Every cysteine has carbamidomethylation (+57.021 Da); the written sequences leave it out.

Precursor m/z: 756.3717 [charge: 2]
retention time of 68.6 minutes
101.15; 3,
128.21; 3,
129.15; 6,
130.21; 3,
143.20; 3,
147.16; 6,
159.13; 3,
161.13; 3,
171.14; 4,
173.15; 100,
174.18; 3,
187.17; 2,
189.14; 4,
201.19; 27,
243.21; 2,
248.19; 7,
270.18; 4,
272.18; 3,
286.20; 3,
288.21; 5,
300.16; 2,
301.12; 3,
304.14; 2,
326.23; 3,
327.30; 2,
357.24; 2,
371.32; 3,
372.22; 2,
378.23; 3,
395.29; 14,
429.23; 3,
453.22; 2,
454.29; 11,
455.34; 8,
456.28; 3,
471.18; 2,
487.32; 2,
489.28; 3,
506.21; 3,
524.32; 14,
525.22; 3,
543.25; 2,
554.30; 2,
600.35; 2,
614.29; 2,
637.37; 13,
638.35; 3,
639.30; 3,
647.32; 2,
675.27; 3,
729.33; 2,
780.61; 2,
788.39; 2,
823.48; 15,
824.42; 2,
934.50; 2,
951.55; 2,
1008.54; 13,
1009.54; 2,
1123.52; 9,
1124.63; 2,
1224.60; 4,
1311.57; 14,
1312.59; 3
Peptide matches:
  TVSTDGQWLEFTK [0.99]
Elemental formula: C68H102N16O23
Matched intensity: 73%
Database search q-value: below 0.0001
Protein match: N-acetyltransferase domain-containing protein (SPN3US_0191, G5DET4)
Location: 135-147
Precursor neutral mass: 1510.729 Da
Order not fixed by the main ion series: T1-V2
Ion assignments: y1 at 147.16; y2 at 248.19; y3 at 395.29; y4 at 524.32; y5 at 637.37; y6 at 823.48; y7 at 951.55; y8 at 1008.54; y9 at 1123.52; y10 at 1224.60; y11 at 1311.57; b2 at 201.19; b3 at 288.21; y1-H2O at 129.15; y3-NH3 at 378.23; y4-H2O at 506.21; b3-H2O at 270.18; b4-H2O at 371.32; b6-H2O at 543.25; a2 at 173.15; imm(W) at 159.13; y4 13C at 525.22; y5 13C at 638.35; y6 13C at 824.42; y8 13C at 1009.54; y9 13C at 1124.63; y11 13C at 1312.59

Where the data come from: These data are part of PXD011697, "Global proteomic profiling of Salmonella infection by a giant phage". In terms of species, the sample is from Salmonella phage SPN3US. Conditions of this sample: material: cells; medium: M9CA medium with glucose. Enzymatic digestion was performed using trypsin. The instrument was Orbitrap Fusion Lumos. Low-resolution MS/MS; allow 0.5 m/z on fragment masses.